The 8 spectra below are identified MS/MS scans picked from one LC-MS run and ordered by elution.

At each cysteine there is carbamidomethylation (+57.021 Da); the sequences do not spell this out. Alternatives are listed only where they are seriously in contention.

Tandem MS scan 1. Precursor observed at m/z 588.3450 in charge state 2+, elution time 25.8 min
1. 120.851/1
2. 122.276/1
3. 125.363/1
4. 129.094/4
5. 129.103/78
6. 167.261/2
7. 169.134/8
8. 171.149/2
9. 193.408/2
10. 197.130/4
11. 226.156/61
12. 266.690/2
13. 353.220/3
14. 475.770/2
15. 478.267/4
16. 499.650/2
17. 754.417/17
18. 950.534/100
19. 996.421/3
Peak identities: 169.134 [PV-CO internal]; 197.130 [PV internal]; 226.156 [b(2)]; 475.770 [y(8) 2+]; 478.267 [y(4)]; 754.417 [y(6)]; 950.534 [y(8)]
Suggested sequence: PKPVYITTTR [highly likely]
Calculated monoisotopic mass: 1174.6710 Da
Error: +3.8 ppm
Protein's organism: Homo sapiens

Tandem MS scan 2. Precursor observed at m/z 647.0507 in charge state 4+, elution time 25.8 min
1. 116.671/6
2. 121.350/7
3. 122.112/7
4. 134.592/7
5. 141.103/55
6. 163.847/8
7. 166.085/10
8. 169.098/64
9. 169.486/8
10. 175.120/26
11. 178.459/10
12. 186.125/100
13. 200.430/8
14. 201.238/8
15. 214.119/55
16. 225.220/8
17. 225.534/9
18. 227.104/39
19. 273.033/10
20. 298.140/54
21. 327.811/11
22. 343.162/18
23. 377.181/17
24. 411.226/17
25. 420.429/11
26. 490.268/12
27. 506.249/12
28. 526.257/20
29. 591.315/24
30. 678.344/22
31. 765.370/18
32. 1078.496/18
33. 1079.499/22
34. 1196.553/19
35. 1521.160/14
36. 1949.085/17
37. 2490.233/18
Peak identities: 141.103 [a(2)]; 169.098 [b(2)]; 175.120 [y(1)]; 227.104 [PE internal]; 298.140 [b(3)]; 343.162 [LDGG internal]; 377.181 [y(3)]; 411.226 [b(4)]; 490.268 [y(4)]; 526.257 [b(5)]; 591.315 [y(5)]; 678.344 [y(6)]; 765.370 [y(7)]
Suggested sequence: APELDGGGPTEQDKSHSNSSTLSDR [highly likely]
Calculated monoisotopic mass: 2584.1637 Da
Error: +3.8 ppm
Protein's organism: Homo sapiens

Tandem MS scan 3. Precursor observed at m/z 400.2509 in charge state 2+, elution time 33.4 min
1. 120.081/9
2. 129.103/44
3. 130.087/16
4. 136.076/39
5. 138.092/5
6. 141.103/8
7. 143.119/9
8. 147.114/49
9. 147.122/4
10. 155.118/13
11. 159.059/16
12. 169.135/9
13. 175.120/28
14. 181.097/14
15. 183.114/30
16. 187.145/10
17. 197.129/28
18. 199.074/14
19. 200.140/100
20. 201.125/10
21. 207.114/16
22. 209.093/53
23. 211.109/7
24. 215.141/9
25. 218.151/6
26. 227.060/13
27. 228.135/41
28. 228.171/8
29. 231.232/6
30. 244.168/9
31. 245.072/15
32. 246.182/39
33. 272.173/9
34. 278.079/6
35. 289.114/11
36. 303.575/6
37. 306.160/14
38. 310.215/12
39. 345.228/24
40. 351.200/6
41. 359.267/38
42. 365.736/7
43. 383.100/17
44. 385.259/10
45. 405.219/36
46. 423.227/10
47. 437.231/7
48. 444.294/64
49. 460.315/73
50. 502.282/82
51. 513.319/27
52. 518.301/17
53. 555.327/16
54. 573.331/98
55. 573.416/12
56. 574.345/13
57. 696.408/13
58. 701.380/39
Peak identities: 129.103 [y(1)-H2O]; 130.087 [y(1)-NH3]; 147.114 [y(1)]; 209.093 [b(2)-H2O]; 228.171 [y(2)-H2O]; 246.182 [y(2)]; 359.267 [y(3)]; 423.227 [b(4)-H2O]; 460.315 [y(4)]
Suggested sequence: EPLTIVK [highly likely]
Calculated monoisotopic mass: 798.4851 Da
Error: +2.7 ppm
Protein's organism: Homo sapiens

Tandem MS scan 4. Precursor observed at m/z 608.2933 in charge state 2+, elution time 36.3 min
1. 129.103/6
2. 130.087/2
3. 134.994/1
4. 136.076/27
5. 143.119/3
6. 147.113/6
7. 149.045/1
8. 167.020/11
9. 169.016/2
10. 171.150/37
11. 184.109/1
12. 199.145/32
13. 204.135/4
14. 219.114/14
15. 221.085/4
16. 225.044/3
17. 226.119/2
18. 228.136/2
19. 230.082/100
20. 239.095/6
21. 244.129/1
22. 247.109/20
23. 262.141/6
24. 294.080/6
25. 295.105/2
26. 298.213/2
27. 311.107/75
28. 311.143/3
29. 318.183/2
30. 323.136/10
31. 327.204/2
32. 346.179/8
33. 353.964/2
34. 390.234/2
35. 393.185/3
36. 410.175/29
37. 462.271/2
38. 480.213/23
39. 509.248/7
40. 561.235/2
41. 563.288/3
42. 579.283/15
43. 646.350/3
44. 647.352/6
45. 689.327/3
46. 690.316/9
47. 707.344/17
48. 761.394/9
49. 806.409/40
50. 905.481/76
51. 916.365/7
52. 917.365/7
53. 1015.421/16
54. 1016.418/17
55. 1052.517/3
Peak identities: 129.103 [y(1)-H2O]; 130.087 [y(1)-NH3]; 136.076 [immonium Y]; 147.113 [y(1)]; 171.150 [VV-CO internal]; 199.145 [VV internal]; 228.136 [VQ internal]; 244.129 [y(2)-H2O]; 247.109 [b(2)-CH4SO]; 262.141 [y(2)]; 311.107 [b(2)]; 327.204 [VVQ internal]; 346.179 [b(3)-CH4SO]; 393.185 [y(3)]; 410.175 [b(3)]; 480.213 [y(4)]; 509.248 [b(4)]; 579.283 [y(5)]; 689.327 [y(6)-H2O]; 690.316 [y(6)-NH3]; 707.344 [y(6)]; 806.409 [y(7)]; 905.481 [y(8)]; 1052.517 [y(9)]
Suggested sequence: YM(ox)VVQVSMDK [almost certain]
Calculated monoisotopic mass: 1214.5675 Da
Error: +3.7 ppm
Protein's organism: Homo sapiens

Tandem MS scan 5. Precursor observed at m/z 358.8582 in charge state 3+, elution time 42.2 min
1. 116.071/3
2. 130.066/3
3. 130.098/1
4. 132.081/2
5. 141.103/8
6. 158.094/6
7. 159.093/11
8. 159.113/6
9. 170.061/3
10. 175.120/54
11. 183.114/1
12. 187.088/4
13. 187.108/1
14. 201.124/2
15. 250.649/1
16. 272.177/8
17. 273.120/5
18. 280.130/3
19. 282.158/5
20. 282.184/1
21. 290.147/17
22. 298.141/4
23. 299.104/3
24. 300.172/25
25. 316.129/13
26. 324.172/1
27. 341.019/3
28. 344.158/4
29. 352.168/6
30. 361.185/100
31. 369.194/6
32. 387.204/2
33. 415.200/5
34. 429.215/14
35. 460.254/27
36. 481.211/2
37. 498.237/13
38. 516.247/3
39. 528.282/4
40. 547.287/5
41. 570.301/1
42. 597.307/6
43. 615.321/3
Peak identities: 158.094 [y(1)-NH3]; 159.093 [immonium W]; 159.113 [VS-CO internal]; 175.120 [y(1)]; 187.108 [VS internal]; 272.177 [a(2)]; 273.120 [y(2)-NH3]; 282.158 [b(2)-H2O]; 290.147 [y(2)]; 300.172 [b(2)]; 316.129 [WE internal]; 344.158 [y(3)-NH3]; 361.185 [y(3)]; 415.200 [WEV internal]; 429.215 [b(3)]; 460.254 [y(4)]; 528.282 [b(4)]; 547.287 [y(5)]; 597.307 [b(5)-H2O]; 615.321 [b(5)]
Suggested sequence: LWEVSVADR [almost certain]
Calculated monoisotopic mass: 1073.5506 Da
Error: +2.1 ppm
Protein's organism: Homo sapiens

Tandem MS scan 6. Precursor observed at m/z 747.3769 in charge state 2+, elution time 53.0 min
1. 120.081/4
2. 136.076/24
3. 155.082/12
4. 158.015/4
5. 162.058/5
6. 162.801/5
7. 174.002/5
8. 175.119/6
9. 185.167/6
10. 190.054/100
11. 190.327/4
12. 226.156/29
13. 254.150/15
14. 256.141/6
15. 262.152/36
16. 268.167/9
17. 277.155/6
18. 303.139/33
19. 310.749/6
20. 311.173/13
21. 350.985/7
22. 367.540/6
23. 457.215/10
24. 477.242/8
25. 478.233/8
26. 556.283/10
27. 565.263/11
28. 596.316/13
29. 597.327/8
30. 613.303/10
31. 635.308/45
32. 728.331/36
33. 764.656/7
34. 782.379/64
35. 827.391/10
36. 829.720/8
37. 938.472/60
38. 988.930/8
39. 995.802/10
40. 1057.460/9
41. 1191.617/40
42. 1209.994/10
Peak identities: 120.081 [immonium F]; 155.082 [PG internal]; 162.058 [a(1)]; 175.119 [y(1)]; 190.054 [b(1)]; 254.150 [PGV internal]; 268.167 [LPG internal]; 303.139 [b(2)]; 311.173 [PGVG internal]; 457.215 [b(4)]; 477.242 [y(5)]; 556.283 [b(5)]; 596.316 [y(13) 2+]; 613.303 [b(6)]; 635.308 [y(7)]; 782.379 [y(8)]; 938.472 [y(10)]; 1191.617 [y(13)]
Suggested sequence: (ac)-M(ox)LPGVGVFGTGSSAR [almost certain]
Calculated monoisotopic mass: 1492.7344 Da
Error: +3.2 ppm
Protein's organism: Homo sapiens

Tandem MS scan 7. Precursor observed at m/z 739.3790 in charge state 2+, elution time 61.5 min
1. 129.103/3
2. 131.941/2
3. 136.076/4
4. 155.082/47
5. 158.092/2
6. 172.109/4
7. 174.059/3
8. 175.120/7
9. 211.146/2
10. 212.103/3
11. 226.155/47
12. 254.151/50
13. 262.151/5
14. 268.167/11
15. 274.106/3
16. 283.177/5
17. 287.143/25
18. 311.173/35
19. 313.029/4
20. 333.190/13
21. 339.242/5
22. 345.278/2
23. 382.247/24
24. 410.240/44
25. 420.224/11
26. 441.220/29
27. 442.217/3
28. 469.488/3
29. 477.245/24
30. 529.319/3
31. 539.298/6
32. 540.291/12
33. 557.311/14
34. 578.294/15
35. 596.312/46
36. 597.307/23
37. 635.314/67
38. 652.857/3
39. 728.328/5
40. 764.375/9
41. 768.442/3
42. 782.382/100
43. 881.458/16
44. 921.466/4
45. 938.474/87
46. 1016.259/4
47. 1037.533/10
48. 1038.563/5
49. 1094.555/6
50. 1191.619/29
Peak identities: 155.082 [PG internal]; 158.092 [y(1)-NH3]; 174.059 [b(1)]; 175.120 [y(1)]; 211.146 [LP internal]; 254.151 [PGV internal]; 268.167 [LPG internal]; 287.143 [b(2)]; 311.173 [PGVG internal]; 333.190 [y(3)]; 410.240 [PGVGV internal]; 420.224 [y(4)]; 441.220 [b(4)]; 477.245 [y(5)]; 540.291 [b(5)]; 557.311 [PGVGVF internal]; 578.294 [y(6)]; 596.312 [y(13) 2+]; 597.307 [b(6)]; 635.314 [y(7)]; 652.857 [y(14) 2+]; 764.375 [y(8)-H2O]; 782.382 [y(8)]; 881.458 [y(9)]; 938.474 [y(10)]; 1037.533 [y(11)]; 1094.555 [y(12)]; 1191.619 [y(13)]
Suggested sequence: (ac)-MLPGVGVFGTGSSAR [almost certain]
Calculated monoisotopic mass: 1476.7395 Da
Error: +2.7 ppm
Protein's organism: Homo sapiens

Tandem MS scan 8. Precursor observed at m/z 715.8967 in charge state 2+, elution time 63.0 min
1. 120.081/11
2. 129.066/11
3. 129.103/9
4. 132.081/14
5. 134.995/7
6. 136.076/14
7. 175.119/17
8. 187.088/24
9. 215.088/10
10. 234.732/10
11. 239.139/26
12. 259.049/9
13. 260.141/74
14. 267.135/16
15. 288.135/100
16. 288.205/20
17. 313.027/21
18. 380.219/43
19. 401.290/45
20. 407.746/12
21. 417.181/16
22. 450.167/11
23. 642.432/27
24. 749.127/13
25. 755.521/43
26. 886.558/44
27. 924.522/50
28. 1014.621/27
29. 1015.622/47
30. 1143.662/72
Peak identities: 175.119 [y(1)]; 260.141 [a(2)]; 288.135 [b(2)]; 288.205 [y(2)]; 401.290 [y(3)]; 417.181 [b(3)]; 642.432 [y(5)]; 755.521 [y(6)]; 886.558 [y(7)]; 1014.621 [y(8)]; 1143.662 [y(9)]
Suggested sequence: TWEQMLQILLR [almost certain]
Calculated monoisotopic mass: 1429.7752 Da
Error: +2.6 ppm
Protein's organism: Homo sapiens

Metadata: Sample species: Homo sapiens. Digestion: trypsin. The method of fragmentation was HCD.